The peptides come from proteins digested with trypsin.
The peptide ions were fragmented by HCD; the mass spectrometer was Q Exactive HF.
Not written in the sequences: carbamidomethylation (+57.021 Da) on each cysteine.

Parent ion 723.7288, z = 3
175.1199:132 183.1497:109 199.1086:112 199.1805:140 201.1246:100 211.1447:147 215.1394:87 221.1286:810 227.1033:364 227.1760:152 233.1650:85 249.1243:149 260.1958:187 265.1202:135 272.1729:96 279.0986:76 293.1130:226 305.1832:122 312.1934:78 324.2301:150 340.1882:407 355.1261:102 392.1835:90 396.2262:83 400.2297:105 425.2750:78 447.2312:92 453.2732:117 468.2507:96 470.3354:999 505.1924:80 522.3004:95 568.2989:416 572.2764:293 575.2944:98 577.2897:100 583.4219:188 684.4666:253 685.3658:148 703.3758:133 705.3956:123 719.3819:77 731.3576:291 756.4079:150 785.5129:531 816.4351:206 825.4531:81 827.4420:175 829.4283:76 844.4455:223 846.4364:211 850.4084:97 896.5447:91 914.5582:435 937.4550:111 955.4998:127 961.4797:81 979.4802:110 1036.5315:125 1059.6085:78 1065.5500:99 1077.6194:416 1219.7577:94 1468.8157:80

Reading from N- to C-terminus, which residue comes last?
Lysine, K.

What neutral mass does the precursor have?
2168.165 Da, from (m/z − 1.00728) × 3.

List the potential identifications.
TFPEIIDYLYETTLPLLK
Probability: 99%

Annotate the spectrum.
a2 = 221.1286, b2 = 249.1243, y2 = 260.1958, int TLP = 312.1934, int LPL = 324.2301, int PEI = 340.1882, int IDY = 392.1835, int TLPL = 425.2750, int PEII = 453.2732, y4 = 470.3354, int PEIID = 568.2989, y5 = 583.4219, y6 = 684.4666, y7 = 785.5129, y8-18 = 896.5447, y8 = 914.5582, b8-18 = 961.4797, b8 = 979.4802, y9-18 = 1059.6085, y9 = 1077.6194, y12 = 1468.8157